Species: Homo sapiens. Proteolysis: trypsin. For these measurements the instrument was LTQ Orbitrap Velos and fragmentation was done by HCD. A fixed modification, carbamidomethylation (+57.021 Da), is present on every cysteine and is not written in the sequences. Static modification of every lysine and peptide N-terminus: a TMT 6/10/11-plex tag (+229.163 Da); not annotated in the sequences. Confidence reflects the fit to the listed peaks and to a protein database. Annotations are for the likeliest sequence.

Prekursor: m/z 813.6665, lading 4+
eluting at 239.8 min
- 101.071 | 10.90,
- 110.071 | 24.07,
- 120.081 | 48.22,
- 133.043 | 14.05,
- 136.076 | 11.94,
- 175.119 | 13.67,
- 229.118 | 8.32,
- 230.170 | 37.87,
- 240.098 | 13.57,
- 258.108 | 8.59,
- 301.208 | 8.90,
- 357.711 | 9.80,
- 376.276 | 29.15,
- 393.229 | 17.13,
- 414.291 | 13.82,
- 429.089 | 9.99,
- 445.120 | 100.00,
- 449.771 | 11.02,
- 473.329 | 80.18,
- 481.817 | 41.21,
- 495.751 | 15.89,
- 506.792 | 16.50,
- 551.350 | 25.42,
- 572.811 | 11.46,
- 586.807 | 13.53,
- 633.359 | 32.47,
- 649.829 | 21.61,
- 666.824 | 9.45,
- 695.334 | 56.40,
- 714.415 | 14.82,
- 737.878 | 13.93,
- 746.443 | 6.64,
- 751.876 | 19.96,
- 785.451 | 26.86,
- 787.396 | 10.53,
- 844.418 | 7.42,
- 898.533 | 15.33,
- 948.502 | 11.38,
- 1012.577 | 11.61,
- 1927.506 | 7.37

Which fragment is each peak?
376.276 y1 +K, 473.329 y2 +P, 633.359 y3 +C, 746.443 y4 +I, 948.502 y6 +SD, 301.208 b1 +A, 414.291 b2 +I, 551.350 b3 +H, 714.415 b4 +Y, 357.711 b4^2, 785.451 b5 +A, 393.229 b5^2, 898.533 b6 +L, 449.771 b6^2, 1012.577 b7 +N, 506.792 b7^2, 586.807 b8^2 +C, 666.824 b9^2 +C, 695.334 b10^2 +G, 751.876 b11^2 +L, 787.396 b12^2 +A, 844.418 b14^2 +GG, 229.118 int VE, 240.098 int EQ-H2O, 258.108 int EQ, 101.071 imm. Q, 110.071 imm. H, 120.081 imm. F, 133.043 imm. C(cam), 136.076 imm. Y, 230.170 intact tag

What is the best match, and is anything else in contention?
AIHYALNCCGLAGGVEQFISDICPK (very strong, 99%)

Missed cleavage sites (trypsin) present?
No.

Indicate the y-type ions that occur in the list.
y1, y2, y3, y4 and y6.

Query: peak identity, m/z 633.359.
The annotation at m/z 633.359 is y3, which stands for the last 3 residues (CPK), charge 1+.

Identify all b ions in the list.
b1, b2, b3, b4, b5, b6, b7, b8, b9, b10, b11, b12 and b14.